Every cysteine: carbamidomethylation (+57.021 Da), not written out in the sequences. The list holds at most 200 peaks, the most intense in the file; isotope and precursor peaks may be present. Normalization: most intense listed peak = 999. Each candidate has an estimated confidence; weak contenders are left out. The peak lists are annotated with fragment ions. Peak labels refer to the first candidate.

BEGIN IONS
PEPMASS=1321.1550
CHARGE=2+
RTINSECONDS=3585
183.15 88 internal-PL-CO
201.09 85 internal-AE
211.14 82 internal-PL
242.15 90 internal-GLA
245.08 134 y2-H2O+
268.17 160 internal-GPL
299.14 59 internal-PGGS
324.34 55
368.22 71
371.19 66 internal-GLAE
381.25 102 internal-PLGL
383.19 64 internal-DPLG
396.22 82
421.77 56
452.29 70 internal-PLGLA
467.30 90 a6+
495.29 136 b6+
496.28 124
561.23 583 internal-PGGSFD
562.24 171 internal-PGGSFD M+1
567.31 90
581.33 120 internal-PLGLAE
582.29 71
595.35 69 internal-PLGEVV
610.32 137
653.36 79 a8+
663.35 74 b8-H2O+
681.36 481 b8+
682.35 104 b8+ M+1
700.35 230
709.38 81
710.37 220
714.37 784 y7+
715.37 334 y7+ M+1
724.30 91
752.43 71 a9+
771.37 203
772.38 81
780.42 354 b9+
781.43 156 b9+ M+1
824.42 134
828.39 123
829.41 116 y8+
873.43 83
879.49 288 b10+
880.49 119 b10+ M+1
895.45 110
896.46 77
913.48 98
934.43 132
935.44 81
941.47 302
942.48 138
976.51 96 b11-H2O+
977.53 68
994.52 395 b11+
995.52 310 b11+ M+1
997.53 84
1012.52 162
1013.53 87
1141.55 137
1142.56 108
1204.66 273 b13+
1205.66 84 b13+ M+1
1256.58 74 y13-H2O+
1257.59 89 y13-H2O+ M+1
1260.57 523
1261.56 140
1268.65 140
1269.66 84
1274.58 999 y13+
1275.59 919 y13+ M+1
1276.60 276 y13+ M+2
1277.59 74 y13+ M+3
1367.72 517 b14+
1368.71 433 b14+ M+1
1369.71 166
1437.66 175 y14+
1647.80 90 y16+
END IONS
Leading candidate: VAGGPLGEVVDPLYPGGSFDPLGLAED
ID confidence: 90%
Modifications: none; Molecular formula: C120H181N27O40; Theoretical neutral mass: 2640.2959 Da; Mass error: -0.2 ppm; Matched intensity: 68%; Bonds covered: 9 of 26; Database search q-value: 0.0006; Precursor neutral mass: 2640.295 Da; Peptide ends: one end was not made by the enzyme; Residues whose order the peaks leave open: V1-L6, G7-E8, P12-L13, P15-F19, P21-D27

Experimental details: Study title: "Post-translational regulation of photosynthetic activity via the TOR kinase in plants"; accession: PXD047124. The sample was prepared from Nicotiana benthamiana. Conditions of this sample: material: leaf; treatment: biotin labelling; time: 2 h; extract: streptavidin enrichment of biotinylated proteins. Protease used: trypsin. Fragmentation by HCD; spectra measured on Q Exactive.